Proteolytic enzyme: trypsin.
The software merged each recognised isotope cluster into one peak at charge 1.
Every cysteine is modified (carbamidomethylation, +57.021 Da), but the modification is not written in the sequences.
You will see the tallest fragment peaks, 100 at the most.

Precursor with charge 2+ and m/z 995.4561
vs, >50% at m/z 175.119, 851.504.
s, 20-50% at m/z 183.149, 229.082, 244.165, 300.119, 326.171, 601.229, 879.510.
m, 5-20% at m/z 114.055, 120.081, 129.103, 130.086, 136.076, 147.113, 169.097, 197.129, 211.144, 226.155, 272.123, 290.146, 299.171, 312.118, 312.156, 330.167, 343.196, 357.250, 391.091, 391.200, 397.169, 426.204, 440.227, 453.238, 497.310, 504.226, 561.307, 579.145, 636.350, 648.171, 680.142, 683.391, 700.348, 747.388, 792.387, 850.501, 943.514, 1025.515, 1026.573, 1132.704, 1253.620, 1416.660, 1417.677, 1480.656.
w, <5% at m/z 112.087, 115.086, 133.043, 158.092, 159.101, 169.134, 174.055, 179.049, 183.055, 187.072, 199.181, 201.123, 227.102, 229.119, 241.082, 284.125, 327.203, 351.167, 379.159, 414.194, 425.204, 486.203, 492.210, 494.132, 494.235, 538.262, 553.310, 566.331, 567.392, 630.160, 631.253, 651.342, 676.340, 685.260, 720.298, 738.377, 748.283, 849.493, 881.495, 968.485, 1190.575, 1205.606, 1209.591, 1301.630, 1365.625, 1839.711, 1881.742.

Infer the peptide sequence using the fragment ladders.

Precursor (2+) at m/z 995.4561: neutral mass 1988.898 Da.

In the y series, reading runs from the C-terminus and begins at water plus a proton (19.018):
y1 147.113: +128.095 = K
y2 244.165: +97.052 = P
y3 391.200: +147.035 = M(+15.99)
y5 561.307: +170.107 = a gap (could be A + V, or G + L/I, in either order)
y6 747.388: +186.081 = W
y8 943.514: +196.126 = a gap (could be P + V, in either order)
y10 1205.606: +262.092 = a gap (could be D + F, or M + M, in either order)
y11 1365.625: +160.019 = C(+57.02)
y12 1480.656: +115.031 = D
Difference between MH+ and the last y ion: 509.25 = an unresolved gap

Take a proton (1.007) as the start and read the b series from the N-terminus:
b1 114.055: +113.048 = A with the terminal +42.01
b2 229.082: +115.027 = D
b3 300.119: +71.037 = A
b4 397.169: +97.050 = P

From b 397.169, y 1480.656 and the neutral mass: 113.09 = L/I

These steps get as far as [Acetyl]-ADAPLDC{262.092}{196.126}W{170.107}M[Oxidation]PK, leaving the gaps open. L = Leu or Ile.

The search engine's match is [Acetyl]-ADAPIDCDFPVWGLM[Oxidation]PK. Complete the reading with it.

DF accounts for the 262.092 gap (calc. 262.095).
PV accounts for the 196.126 gap (calc. 196.121).
GL accounts for the 170.107 gap (calc. 170.106).
Total: 1988.901 Da calculated, 1988.898 Da from the precursor.

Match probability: 99%
Fragment matches:
- 147.113: y1 +K
- 244.165: y2 +P
- 391.200: y3 +M[Oxidation]
- 561.307: y5 +GL
- 747.388: y6 +W
- 943.514: y8 +PV
- 1205.606: y10 +DF
- 1365.625: y11 +C
- 1480.656: y12 +D
- 114.055: b1 +[Acetyl]-A
- 229.082: b2 +D
- 300.119: b3 +A
- 397.169: b4 +P
- 129.103: y1-H2O
- 130.086: y1-NH3
- 226.155: y2-H2O
- 327.203: y3-CH4SO
- 497.310: y5-CH4SO
- 683.391: y6-CH4SO
- 879.510: y8-CH4SO
- 1026.573: y9-CH4SO
- 1301.630: y11-CH4SO
- 1416.660: y12-CH4SO
- 379.159: b4-H2O
- 272.123: a3
- 284.125: int DAP
- 326.171: int PID
- 391.091: int DCD
- 440.227: int PVWG
- 486.203: int PIDC
- 504.226: int WGLM[Oxidation]
- 553.310: int PVWGL
- 601.229: int PIDCD
- 700.348: int PVWGLM[Oxidation]
- 120.081: Imm-F
- 133.043: Imm-C(cam)